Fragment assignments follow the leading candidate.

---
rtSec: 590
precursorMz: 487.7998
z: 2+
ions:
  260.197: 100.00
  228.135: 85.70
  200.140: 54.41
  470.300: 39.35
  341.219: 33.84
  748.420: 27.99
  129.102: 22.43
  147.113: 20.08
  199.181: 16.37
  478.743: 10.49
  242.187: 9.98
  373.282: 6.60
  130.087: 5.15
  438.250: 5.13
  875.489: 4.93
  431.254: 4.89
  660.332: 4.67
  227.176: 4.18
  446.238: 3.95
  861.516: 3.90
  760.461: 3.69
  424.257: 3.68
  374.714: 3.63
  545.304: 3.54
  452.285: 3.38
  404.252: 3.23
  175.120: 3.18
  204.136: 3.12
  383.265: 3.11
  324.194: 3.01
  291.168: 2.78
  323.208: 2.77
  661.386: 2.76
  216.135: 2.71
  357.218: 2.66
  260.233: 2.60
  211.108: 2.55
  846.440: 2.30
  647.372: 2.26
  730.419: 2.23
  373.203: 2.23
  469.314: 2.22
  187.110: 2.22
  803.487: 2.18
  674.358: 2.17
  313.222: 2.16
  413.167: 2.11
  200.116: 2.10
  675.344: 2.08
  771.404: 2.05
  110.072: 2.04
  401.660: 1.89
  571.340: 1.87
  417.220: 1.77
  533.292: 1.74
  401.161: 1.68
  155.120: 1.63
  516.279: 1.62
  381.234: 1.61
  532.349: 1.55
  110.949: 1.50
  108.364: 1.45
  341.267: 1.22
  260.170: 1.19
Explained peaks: {"y1 +K": 147.113, "y2 +G": 204.136, "y3 +S": 291.168, "y4 +I": 404.252, "y5 +E": 533.292, "y6 +K": 661.386, "y7 +S": 748.420, "y7++": 374.714, "y8 +I": 861.516, "y8++": 431.254, "b2 +LI": 227.176, "b5 +SKE": 571.340, "y1-H2O": 129.102, "y1-NH3": 130.087, "y2-NH3": 187.110, "y7-H2O": 730.419, "a2": 199.181}
Candidate: LISKEISGK
How sure: confident
Theoretical neutral mass: 973.5808 Da
Cleavages seen: 8 of 8
Protein match: RimK-like ATPgrasp N-terminal domain-containing protein (MMP0435, Q6M037)
Position in protein: 31-39
Organism: Methanococcus maripaludis
Observed mass: 973.585 Da
Order not fixed by the main ion series: none
Further peaks fit a co-eluting peptide: VDLDKGTVK (2+), giving y5 532.349, y6 647.372, y7 760.461, y8 875.489

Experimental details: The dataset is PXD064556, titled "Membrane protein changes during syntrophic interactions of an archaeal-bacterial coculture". The study's record names Nitratidesulfovibrio vulgaris str. Hildenborough and Methanococcus maripaludis S2. The sample: treatment: monoculture; material: whole cells; medium: CCMA medium, anaerobic, 37 °C; time: stationary phase. Proteolytic enzyme: trypsin. Fragmentation was carried out by HCD, with Orbitrap Exploris 480 as the instrument.